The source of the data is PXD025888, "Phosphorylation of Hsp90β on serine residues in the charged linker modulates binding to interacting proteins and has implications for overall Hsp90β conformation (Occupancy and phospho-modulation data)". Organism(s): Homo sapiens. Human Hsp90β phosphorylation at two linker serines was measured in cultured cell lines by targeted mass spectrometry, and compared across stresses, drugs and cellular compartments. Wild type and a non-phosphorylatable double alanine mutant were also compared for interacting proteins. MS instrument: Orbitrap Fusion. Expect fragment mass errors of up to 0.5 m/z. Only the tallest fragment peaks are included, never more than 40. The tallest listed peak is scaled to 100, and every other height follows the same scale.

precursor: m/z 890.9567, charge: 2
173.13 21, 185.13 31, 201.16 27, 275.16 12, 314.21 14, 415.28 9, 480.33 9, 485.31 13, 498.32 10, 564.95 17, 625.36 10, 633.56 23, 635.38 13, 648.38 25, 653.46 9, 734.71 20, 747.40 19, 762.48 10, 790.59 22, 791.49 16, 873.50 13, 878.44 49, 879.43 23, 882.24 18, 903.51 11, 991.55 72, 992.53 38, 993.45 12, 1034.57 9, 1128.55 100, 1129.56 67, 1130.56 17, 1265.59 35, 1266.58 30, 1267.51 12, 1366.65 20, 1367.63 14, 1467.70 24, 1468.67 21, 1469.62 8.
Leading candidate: SLITTHHLMVYGNER(+10) (prob. 99%)
Mods: a heavy SILAC label on R15 | Formula: C71[13C]6H123N19[15N]4O23S | Precursor neutral mass: 1779.899 Da | Order not fixed by the main ion series: S1-L2, G12-E14
Annotation: 1128.55 [y9]; 991.55 [y8]; 1129.56 [y9+i]; 878.44 [y7]; 992.53 [y8+i]; 1265.59 [y10]; 185.13 [y1]; 1266.58 [y10+i]; 201.16 [b2]; 648.38 [y5]; 1467.70 [y12]; 633.56 [y10^2]; 879.43 [y7+i]; 173.13 [a2]; 1468.67 [y12+i]; 734.71 [y12^2 or b13^2]; 1366.65 [y11]; 747.40 [y6]; 882.24 [precursor-H2O^2]; 564.95 [y9^2]; 1367.63 [y11+i]; 314.21 [y2 or b3]; 485.31 [y4]; 635.38 [b6-H2O]; 903.51 [b8]; 762.48 [a7]; 498.32 [b5-H2O]; 625.36 [a6]; 415.28 [b4]; 653.46 [b6]; 1034.57 [b9]